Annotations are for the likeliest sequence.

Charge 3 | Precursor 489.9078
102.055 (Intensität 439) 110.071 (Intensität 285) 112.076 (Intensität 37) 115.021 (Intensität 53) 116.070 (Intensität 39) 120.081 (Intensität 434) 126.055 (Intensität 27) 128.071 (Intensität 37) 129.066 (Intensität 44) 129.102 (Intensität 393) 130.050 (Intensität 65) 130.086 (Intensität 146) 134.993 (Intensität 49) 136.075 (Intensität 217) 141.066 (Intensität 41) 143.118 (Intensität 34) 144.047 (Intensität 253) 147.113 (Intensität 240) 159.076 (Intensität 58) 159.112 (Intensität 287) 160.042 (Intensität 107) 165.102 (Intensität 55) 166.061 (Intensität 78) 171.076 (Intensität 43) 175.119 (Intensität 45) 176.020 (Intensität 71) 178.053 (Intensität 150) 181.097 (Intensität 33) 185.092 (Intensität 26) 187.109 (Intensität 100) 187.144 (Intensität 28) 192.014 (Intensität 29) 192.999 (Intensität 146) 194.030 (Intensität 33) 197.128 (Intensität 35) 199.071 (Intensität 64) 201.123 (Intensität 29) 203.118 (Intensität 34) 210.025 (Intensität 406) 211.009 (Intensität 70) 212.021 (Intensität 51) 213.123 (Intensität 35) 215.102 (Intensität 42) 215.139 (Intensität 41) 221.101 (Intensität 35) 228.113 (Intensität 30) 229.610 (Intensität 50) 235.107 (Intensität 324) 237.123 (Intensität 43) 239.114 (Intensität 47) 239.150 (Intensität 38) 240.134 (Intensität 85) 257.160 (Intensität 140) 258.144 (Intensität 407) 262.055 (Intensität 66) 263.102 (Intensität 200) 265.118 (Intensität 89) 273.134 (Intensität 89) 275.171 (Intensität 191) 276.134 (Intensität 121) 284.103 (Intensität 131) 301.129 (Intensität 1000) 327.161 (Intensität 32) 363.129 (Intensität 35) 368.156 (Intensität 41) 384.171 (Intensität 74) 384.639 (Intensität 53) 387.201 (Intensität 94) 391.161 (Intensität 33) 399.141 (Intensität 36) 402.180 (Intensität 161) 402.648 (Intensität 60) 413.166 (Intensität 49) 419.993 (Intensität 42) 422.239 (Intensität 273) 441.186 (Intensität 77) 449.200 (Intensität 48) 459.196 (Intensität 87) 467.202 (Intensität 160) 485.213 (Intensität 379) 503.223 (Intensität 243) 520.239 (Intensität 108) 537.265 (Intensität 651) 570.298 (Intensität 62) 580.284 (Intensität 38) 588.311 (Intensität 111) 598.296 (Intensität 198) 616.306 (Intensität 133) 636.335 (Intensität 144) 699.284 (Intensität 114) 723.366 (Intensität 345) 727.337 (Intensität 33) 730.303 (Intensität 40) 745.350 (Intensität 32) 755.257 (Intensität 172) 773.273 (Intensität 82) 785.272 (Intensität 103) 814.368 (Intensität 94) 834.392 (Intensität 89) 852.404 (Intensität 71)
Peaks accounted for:
y1 +K 147.113
y2 +Q 275.171
y3 +F 422.239
y4 +D 537.265
y5 +V 636.335
y6 +S 723.366
y7 +E 852.404
b2 +YH 301.129
b3 +T 402.180
b4 +T 503.223
b5 +I 616.306
b6 +E 745.350
y1-H2O 129.102
y1-NH3 130.086
y2-H2O 257.160
y2-NH3 258.144
y4-NH3 520.239
y7-H2O 834.392
b4-H2O 485.213
b5-H2O 598.296
b6-H2O 727.337
b7-H2O 814.368
a2 273.134
a5 588.311
internal SV-CO 159.112
internal SV 187.109
internal TI-CO 187.144
internal TI-H2O 197.128
internal VD 215.102
internal TI 215.139
internal HT-H2O 221.101
internal DF-CO 235.107
internal HT 239.114
internal DF 263.102
internal FQ 276.134
internal DFQ 391.161
internal SVDF 449.200
E immonium 102.055
H immonium 110.071
F immonium 120.081
Y immonium 136.075
Proposed peptides: {"YHTTIESVDFQK": "almost certain"}
Modifications: none | Chemical formula: C66H98N16O22 | Calculated monoisotopic mass: 1466.7042 Da | Matched intensity: 66% | From protein: Serpin B12 (SERPINB12, Q96P63) | Residues: 138-149 | Observed mass: 1466.702 Da | Peptide ends: one end was not made by the enzyme

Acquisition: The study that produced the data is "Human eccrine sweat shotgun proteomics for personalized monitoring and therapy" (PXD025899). Material from Homo sapiens was analysed. enzyme=trypsin. Instrument: Q Exactive Plus. Fragment peaks have been charge-reduced to 1+ wherever their charge could be determined.